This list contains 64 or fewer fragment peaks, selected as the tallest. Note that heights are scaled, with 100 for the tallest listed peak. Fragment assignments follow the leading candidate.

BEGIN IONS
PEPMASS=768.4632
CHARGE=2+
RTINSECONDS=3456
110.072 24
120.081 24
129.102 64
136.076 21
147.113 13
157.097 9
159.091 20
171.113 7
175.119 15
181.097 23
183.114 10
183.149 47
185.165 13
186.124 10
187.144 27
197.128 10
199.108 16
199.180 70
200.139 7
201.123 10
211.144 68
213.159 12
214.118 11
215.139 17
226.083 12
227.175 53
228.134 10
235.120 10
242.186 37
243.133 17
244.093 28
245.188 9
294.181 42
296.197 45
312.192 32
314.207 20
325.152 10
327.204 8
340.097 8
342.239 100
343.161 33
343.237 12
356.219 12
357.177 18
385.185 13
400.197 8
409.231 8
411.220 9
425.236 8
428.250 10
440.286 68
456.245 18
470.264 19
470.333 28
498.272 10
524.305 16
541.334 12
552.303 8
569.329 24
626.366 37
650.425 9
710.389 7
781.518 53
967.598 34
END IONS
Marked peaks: 245.188 y2, 342.239 y3, 470.333 y4, 781.518 y7, 967.598 y8, 227.175 b2, 356.219 b3, 470.264 b4, 569.329 b5, 552.303 b5-NH3, 199.180 a2, 541.334 a5, 294.181 internal-PTL-H2O, 312.192 internal-PTL, 325.152 internal-ENV-H2O, 343.161 internal-ENV, 343.237 internal-TLK, 357.177 internal-LEN, 385.185 internal-WPT, 400.197 internal-NVW, 440.286 internal-PTLK, 456.245 internal-LENV, 498.272 internal-WPTL, 650.425 internal-PTLKPL, 159.091 Imm-W
Potential peptides: {"LLENVWPTLKPLL": "high"}
Molecular formula: C75H122N16O18
Bonds covered: 8 of 12
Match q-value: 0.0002
Observed mass: 1534.912 Da

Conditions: Proteolysis: trypsin. Measurements were performed with Q Exactive as the instrument.